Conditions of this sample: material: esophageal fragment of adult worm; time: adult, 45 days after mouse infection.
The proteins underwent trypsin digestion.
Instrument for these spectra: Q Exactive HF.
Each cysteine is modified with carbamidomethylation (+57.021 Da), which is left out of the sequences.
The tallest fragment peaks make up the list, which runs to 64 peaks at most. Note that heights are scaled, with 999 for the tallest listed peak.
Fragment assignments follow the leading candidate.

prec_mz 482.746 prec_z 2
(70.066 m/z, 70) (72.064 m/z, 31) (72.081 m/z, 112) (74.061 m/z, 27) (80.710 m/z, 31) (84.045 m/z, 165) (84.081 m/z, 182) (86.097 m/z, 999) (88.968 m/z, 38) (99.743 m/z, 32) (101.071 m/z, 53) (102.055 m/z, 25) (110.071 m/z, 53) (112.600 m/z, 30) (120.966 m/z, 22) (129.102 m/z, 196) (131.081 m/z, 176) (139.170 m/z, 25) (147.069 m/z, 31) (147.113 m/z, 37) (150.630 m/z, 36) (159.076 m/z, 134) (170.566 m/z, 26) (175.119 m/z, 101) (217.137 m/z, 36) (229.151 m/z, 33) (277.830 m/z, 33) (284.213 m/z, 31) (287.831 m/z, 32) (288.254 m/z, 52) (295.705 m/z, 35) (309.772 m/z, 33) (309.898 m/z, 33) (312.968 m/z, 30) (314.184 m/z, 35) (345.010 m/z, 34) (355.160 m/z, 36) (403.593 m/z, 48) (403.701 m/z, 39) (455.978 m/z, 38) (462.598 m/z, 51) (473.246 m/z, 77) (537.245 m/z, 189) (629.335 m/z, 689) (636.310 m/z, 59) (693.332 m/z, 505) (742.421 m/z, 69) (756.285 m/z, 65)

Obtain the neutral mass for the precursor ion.
Subtract 1.00728 from the m/z and multiply the result by 2: 963.477 Da.

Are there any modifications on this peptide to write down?
Yes. Modification(s): oxidation on M7.

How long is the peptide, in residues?
Number of residues: 9.

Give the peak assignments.
72.08 imm. V, 74.06 imm. T, 86.10 imm. L/I, 131.08 a2, 159.08 b2, 175.12 y1, 473.25 y4-64, 537.25 y4, 629.34 y6-64, 636.31 y5, 693.33 y6, 742.42 y7-64

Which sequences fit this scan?
SAIGVNM(+15.99)TR
P(correct): 0.98